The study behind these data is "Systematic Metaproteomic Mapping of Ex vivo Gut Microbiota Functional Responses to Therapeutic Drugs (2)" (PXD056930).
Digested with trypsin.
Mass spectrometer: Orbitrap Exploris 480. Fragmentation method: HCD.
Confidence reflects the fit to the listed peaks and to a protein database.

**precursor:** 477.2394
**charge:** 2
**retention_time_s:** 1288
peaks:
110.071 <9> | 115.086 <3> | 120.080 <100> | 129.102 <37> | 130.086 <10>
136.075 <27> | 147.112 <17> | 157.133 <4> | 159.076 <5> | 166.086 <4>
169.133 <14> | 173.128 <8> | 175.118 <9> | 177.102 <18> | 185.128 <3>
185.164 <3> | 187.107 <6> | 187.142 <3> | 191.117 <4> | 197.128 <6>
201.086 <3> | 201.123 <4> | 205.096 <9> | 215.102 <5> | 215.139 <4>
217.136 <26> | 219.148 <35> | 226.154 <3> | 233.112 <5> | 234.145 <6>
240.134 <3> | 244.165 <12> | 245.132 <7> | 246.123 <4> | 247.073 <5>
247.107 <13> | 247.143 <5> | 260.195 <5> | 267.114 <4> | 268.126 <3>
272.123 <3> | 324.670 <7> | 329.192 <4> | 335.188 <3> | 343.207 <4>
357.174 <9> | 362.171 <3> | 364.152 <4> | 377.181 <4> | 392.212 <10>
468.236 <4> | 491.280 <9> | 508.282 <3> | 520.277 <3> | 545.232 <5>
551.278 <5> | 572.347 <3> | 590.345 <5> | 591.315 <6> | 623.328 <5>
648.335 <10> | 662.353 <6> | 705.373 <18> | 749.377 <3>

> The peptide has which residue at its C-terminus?
Lysine, written K.

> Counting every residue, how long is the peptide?
Length: 9 residues.

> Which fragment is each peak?
immonium F (120.080); y1-H2O (129.102); y1-NH3 (130.086); immonium Y (136.075); y1 (147.112); a2 (177.102); b2 (205.096); y2-H2O (226.154); y2 (244.165); y6^2 (324.670); p-H2O^2 (468.236); y5 (551.278); y6 (648.335); y7 (749.377)

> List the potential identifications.
GFTPSGYPK
Assignment confidence: almost certain

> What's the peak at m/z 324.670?
For m/z 324.670, the assignment is y6^2: the last 6 residues (PSGYPK), charge 2+.

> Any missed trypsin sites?
None present.

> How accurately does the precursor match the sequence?
The calculated m/z comes out at 477.2400, for an error of -1.2 ppm.